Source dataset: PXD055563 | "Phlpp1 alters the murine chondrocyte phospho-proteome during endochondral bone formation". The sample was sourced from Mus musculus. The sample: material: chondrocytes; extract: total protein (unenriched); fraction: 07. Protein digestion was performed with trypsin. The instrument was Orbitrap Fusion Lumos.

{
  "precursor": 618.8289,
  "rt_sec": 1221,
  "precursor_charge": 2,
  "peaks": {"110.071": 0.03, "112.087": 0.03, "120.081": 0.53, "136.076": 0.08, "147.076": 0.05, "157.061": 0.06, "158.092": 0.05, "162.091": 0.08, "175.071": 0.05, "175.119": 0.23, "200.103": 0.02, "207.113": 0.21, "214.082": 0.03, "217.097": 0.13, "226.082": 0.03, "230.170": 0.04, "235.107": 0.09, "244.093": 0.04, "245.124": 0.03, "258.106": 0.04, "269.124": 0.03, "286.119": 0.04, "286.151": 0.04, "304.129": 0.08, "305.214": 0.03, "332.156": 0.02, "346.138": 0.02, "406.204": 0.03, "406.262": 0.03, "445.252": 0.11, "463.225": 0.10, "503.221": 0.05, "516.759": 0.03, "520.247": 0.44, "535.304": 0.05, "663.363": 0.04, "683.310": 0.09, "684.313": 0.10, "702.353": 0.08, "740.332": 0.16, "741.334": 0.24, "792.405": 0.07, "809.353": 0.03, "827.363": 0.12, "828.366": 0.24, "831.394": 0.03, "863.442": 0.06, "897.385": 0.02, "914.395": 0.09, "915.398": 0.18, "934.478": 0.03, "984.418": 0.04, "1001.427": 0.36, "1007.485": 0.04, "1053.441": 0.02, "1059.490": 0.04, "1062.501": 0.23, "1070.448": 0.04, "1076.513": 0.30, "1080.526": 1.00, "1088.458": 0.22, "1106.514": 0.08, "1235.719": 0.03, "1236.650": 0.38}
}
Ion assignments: 175.119: y_1, 445.252: y_4, 702.353: y_6, 831.394: y_7, 406.262: b_1, 535.304: b_2, 663.363: b_3, 792.405: b_4, 863.442: b_5, 934.478: b_6, 158.092: y_1-NH3, 286.151: y_2-NH3, 1236.650: parent, 112.087: imm(R-NH3), 305.214: tag ion
Match: [+304.2071]-TEQEAAQR
ID confidence: 90%
Modifications: a TMTpro tag on the N-terminus | Calculated mass: 1235.6431 Da | Cleavages seen: 7 of 7 | Protein: Calmodulin-regulated spectrin-associated protein 3 (Camsap3, Q80VC9) | Organism: Mus musculus | Precursor neutral mass: 1235.643 Da | Stretches of unproven order: none